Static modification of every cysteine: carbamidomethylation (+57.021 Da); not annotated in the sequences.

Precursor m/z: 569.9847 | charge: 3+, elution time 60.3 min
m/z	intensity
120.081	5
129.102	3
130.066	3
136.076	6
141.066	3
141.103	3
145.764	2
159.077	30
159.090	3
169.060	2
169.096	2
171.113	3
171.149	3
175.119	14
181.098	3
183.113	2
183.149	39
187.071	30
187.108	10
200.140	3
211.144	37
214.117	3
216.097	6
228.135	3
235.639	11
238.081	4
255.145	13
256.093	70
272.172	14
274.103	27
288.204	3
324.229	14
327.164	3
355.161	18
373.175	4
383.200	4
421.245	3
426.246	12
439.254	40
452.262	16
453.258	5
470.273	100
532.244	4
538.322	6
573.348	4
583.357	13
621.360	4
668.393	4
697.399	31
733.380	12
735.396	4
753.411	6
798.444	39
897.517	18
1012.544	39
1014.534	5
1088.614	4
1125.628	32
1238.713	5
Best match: DASVPLIDVTNLPTPR (0.99)
PTMs: none
Elemental formula: C75H126N20O25
Share of listed intensity explained: 85%
Bond coverage: 13 of 15
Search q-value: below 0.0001
Protein match: Exocyst complex component 4 (EXOC4, Q96A65)
Location: 224-239
Peak identities:
159.077 → a2
169.060 → b2-18
169.096 → internal SV-18
175.119 → y1
183.149 → internal PL-28
187.071 → b2
187.108 → internal SV
200.140 → internal NL-28
211.144 → internal PL
216.097 → internal TN
228.135 → internal NL
235.639 → y4^2+
255.145 → y2-17
256.093 → b3-18
272.172 → y2
274.103 → b3
324.229 → internal PLI
355.161 → b4-18
373.175 → b4
439.254 → internal PLID
452.262 → y4-18
470.273 → y4
538.322 → internal PLIDV
583.357 → y5
697.399 → y6
798.444 → y7
897.517 → y8
1012.544 → y9
1125.628 → y10
1238.713 → y11

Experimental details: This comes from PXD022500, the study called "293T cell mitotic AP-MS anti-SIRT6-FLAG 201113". Source species: Homo sapiens. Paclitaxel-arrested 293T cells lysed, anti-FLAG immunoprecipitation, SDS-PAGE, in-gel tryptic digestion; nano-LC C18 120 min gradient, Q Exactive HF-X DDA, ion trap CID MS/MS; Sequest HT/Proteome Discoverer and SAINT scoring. Sample conditions: strain: HEK293T; material: cells; treatment: paclitaxel (mitotic arrest); time: mitosis; medium: DMEM with 10% fetal bovine serum; extract: anti-FLAG immunoprecipitation, in-gel digest. Proteins were proteolysed with trypsin. Fragmentation: HCD.